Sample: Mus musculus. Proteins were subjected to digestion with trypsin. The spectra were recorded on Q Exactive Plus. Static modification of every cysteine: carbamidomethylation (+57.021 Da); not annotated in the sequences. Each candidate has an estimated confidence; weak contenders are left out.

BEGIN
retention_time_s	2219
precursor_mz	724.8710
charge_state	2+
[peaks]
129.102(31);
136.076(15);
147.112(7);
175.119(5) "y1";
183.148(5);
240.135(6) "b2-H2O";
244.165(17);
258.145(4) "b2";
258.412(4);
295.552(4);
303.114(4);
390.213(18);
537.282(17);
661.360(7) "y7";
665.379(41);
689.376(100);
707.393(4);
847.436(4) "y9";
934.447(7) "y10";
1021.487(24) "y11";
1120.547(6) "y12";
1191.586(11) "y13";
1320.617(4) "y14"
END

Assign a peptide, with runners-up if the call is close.
- KEAVSSGEGGSVSVR [0.99]

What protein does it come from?
G protein-regulated inducer of neurite outgrowth 1 (Gprin1, Q3UNH4), residues 311 to 325.

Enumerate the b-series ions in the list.
b2.